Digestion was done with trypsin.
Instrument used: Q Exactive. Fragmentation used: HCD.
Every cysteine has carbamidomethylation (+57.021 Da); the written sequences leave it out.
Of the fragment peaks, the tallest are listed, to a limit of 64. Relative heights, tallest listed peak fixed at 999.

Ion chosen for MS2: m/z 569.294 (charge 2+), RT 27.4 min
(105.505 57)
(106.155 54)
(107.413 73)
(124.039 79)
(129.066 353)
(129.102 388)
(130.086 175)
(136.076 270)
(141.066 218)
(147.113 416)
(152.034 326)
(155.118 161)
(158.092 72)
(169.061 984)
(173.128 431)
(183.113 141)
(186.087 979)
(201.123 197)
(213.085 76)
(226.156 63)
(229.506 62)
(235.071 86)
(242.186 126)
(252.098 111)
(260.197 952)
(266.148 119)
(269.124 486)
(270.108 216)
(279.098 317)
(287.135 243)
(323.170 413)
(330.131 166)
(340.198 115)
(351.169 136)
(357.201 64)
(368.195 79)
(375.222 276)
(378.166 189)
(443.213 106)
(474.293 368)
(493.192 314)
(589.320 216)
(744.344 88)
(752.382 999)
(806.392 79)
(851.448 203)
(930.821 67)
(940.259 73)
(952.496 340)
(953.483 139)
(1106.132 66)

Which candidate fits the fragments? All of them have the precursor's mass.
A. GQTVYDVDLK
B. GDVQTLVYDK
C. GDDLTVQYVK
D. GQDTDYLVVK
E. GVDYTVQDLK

It's A: GQTVYDVDLK. Matched b and y fragment ions: 10 for A, 1 for B, 1 for C, 3 for D and 3 for E.

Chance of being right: 0.99
Annotated peaks: 129.102: y1-H2O; 130.086: y1-NH3; 136.076: imm Y; 147.113: y1; 158.092: a2; 169.061: b2-NH3; 173.128: int(TV-CO); 183.113: int(TV-H2O); 186.087: b2; 201.123: int(TV); 242.186: y2-H2O; 260.197: y2; 269.124: b3-H2O; 270.108: b3-NH3; 279.098: int(YD); 287.135: b3; 330.131: int(DVD); 368.195: b4-H2O; 375.222: y3; 378.166: int(VYD); 443.213: int(DVDL); 474.293: y4; 493.192: int(YDVD); 589.320: y5; 752.382: y6; 851.448: y7; 952.496: y8